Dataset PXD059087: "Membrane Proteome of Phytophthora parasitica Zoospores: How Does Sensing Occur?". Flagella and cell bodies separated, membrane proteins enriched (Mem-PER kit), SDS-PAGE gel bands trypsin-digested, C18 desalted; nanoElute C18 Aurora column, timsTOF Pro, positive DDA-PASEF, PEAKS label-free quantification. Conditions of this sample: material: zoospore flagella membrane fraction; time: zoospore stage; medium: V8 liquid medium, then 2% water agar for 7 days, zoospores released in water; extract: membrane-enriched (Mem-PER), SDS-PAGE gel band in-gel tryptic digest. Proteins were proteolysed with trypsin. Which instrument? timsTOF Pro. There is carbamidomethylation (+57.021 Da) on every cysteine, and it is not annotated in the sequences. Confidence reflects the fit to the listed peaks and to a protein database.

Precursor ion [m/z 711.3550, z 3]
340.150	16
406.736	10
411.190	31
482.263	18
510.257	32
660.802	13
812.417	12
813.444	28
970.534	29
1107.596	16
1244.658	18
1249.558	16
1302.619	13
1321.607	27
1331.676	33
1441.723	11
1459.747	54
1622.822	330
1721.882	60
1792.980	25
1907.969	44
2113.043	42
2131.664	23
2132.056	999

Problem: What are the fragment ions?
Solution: 340.15 = b3; 406.74 = y7^2+; 411.19 = b4; 482.26 = a5; 510.26 = b5; 660.80 = b12^2+; 970.53 = y9; 1107.60 = y10; 1244.66 = y11; 1249.56 = b11; 1331.68 = y12; 1441.72 = y13-18; 1459.75 = y13; 1622.82 = y14; 1721.88 = y15; 1907.97 = y17; 2132.06 = prec

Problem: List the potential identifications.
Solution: [Gln->pyro-Glu]-QLDAVYQSHHSAPLDALQR [confident, 99%]